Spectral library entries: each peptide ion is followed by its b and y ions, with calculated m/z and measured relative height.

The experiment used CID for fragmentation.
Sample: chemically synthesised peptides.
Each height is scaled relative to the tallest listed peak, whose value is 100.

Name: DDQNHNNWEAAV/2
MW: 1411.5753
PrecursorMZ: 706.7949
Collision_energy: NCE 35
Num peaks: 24
231.0612 1 b2
260.1605 1 y3
359.1198 1 b3
389.2031 3 y4
473.1627 1 b4
512.6970 1 b8++
575.2824 3 y5
577.2183 3 b9++
591.7679 5 y10++
610.2216 1 b5
612.7369 30 b10++
648.2554 100 b11++
649.2814 20 y11++
689.3253 15 y6
724.2645 1 b6
803.3682 1 y7
838.3074 2 b7
940.4272 1 y8
1024.3867 5 b8
1054.4701 1 y9
1153.4293 7 b9
1182.5287 1 y10
1224.4664 5 b10
1295.5035 1 b11

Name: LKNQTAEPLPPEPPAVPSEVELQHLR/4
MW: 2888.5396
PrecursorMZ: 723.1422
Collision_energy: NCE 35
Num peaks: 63
242.1863 1 b2
277.1639 1 y4++
288.2030 1 y2
298.8434 1 y7+++
333.7059 1 y5++
356.2292 1 b3
393.2112 1 b7++
398.2272 1 y6++
425.2619 1 y3
436.2420 1 y11+++
441.7376 1 b8++
447.7614 1 y7++
459.9210 1 y12+++
484.2878 2 b4
492.2719 1 y13+++
498.2797 1 b9++
512.2827 1 y8++
524.6229 3 y14+++
546.8060 1 b10++
553.3205 1 y4
585.3355 1 b5
595.3324 1 b11++
599.9880 1 y16+++
604.3251 1 y10++
632.3389 100 y17+++
653.8593 1 y11++
656.3726 1 b6
659.8537 1 b12++
666.4045 1 y5
689.3779 1 y12++
702.3845 2 y19+++
708.3801 1 b13++
737.9042 1 y13++
745.3987 2 y20+++
769.0778 1 y21+++
785.4152 1 b7
786.4307 5 y14++
792.4250 1 b15++
795.4471 1 y6
802.7603 1 y22+++
841.9592 1 b16++
845.4465 1 y23+++
882.4680 1 b8
883.4608 1 y24+++
890.4856 1 b17++
894.5156 1 y7
899.4783 7 y16++
926.1591 1 y25+++
948.0047 16 y17++
995.5520 24 b9
1004.5468 1 y18++
1053.0731 1 y19++
1092.6047 1 b10
1110.5902 1 y9
1112.5785 1 b21++
1117.5944 1 y20++
1153.1129 1 y21++
1207.6429 1 y10
1233.1498 1 b23++
1267.6661 1 y23++
1306.7114 1 y11
1318.7002 1 b12
1571.8540 1 y14

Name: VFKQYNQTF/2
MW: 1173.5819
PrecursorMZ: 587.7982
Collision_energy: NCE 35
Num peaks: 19
166.0863 2 y1
247.1441 28 b2
267.1339 40 y2
375.2391 9 b3
395.1925 16 y3
454.7349 6 b7++
464.7298 1 y7++
503.2976 17 b4
505.2587 84 b8++
509.2354 56 y4
538.2640 14 y8++
666.3610 76 b5
672.2988 14 y5
780.4039 30 b6
800.3574 35 y6
908.4625 57 b7
928.4523 100 y7
1009.5101 19 b8
1075.5208 6 y8

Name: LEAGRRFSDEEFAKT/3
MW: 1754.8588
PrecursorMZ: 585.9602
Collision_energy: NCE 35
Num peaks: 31
243.1339 1 b2
248.1605 2 y2
314.1711 1 b3
319.1976 1 y3
342.2010 1 b6++
371.1925 1 b4
415.7352 1 b7++
420.1927 1 y7++
459.2512 1 b8++
463.7087 1 y8++
466.2660 1 y4
516.7647 22 b9++
527.2936 1 b5
537.2429 1 y9++
581.2860 1 b10++
595.3086 1 y5
615.2935 1 y10++
645.8073 9 b11++
683.3947 1 b6
693.3441 1 y11++
719.3415 18 b12++
721.8548 1 y12++
724.3512 3 y6
754.8600 100 b13++
757.3734 2 y13++
818.9075 51 b14++
830.4631 1 b7
839.3781 1 y7
926.4102 1 y8
1032.5221 1 b9
1073.4786 1 y9

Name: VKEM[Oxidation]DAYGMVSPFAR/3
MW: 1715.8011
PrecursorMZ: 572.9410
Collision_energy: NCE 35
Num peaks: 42
175.1190 4 y1
179.1103 1 b3++
197.1159 1 y3++
228.1707 4 b2
245.6423 18 y4++
246.1561 8 y2
252.6280 1 b4++
289.1583 25 y5++
310.1414 1 b5++
338.6925 18 y6++
345.6600 2 b6++
357.2133 2 b3
393.2245 10 y3
404.2127 5 y7++
427.1917 11 b7++
432.7234 7 y8++
455.7024 8 b8++
490.2773 100 y4
504.2487 5 b4
514.2551 8 y9++
521.2227 77 b9++
549.7737 5 y10++
577.3093 9 y5
607.2872 2 y11++
614.2728 61 b11++
619.2756 4 b5
676.3777 62 y6
680.8049 3 y12++
690.3127 14 b6
736.3334 6 b13++
771.8520 2 b14++
807.4182 5 y7
809.3736 4 y14++
853.3760 14 b7
864.4396 8 y8
910.3975 12 b8
1027.5029 1 y9
1041.4380 30 b9
1098.5400 1 y10
1140.5063 7 b10
1213.5670 1 y11
1227.5385 3 b11

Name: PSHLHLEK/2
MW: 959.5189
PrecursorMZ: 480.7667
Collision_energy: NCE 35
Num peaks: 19
147.1128 8 y1
185.0921 8 b2
218.1212 1 b4++
276.1554 9 y2
320.1949 1 y5++
322.1510 7 b3
343.1927 3 b6++
388.7243 100 y6++
389.2395 100 y3
407.7140 15 b7++
432.2403 34 y7++
435.2350 13 b4
526.2984 28 y4
572.2939 13 b5
639.3824 40 y5
685.3780 19 b6
776.4413 26 y6
814.4206 38 b7
863.4734 10 y7

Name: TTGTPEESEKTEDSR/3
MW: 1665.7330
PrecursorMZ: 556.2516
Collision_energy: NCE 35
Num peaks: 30
175.1190 2 y1
203.1026 6 b2
260.1241 1 b3
262.1510 9 y2
304.1377 1 y5++
361.1718 3 b4
368.1852 1 y6++
377.1779 1 y3
458.2245 1 b5
476.2225 1 y8++
530.7433 1 b10++
540.7438 2 y9++
581.2672 1 b11++
587.2672 1 b6
605.2651 1 y10++
607.2682 1 y5
653.7915 18 y11++
703.3019 8 b13++
704.3154 4 y12++
716.3098 1 b7
732.8260 100 y13++
735.3632 1 y6
746.8179 1 b14++
783.3499 4 y14++
803.3417 1 b8
864.4058 1 y7
932.3843 1 b9
951.4378 1 y8
1060.4794 1 b10
1080.4803 1 y9

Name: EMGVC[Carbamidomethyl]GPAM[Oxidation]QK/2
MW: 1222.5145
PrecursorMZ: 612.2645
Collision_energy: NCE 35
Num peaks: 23
261.0904 3 b2
275.1714 7 y2
295.6520 1 y5++
318.1118 2 b3
404.1780 23 y7++
417.1802 9 b4
422.2068 15 y3
453.7122 4 y8++
482.2230 21 y9++
493.2439 2 y4
547.7432 3 y10++
577.2109 10 b5
590.2966 26 y5
634.2324 3 b6
647.3181 89 y6
731.2851 1 b7
802.3222 2 b8
807.3488 100 y7
906.4172 4 y8
949.3576 6 b9
963.4387 17 y9
1077.4163 4 b10
1094.4791 1 y10

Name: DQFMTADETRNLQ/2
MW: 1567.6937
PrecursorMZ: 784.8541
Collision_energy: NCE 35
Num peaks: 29
244.0928 3 b2
260.1605 1 y2
374.2034 3 y3
391.1612 9 b3
438.2145 1 y7++
522.2017 6 b4
524.2569 1 y9++
530.3045 10 y4
589.7772 3 y10++
598.2560 3 b10++
623.2494 8 b5
631.3522 10 y5
655.2775 36 b11++
663.3113 5 y11++
694.2865 15 b6
711.8195 100 b12++
727.3406 3 y12++
760.3948 7 y6
809.3134 4 b7
875.4218 12 y7
938.3560 7 b8
946.4589 11 y8
1039.4037 9 b9
1047.5065 19 y9
1178.5470 7 y10
1195.5048 19 b10
1309.5477 12 b11
1325.6155 5 y11
1422.6318 19 b12

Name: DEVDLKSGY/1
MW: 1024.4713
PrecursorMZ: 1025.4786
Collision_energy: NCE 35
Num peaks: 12
326.1347 5 y3
344.1452 18 b3
454.2296 43 y4
459.1722 35 b4
567.3137 45 y5
572.2562 66 b5
682.3406 29 y6
700.3512 10 b6
781.4091 19 y7
787.3832 100 b7
844.4047 34 b8
910.4517 29 y8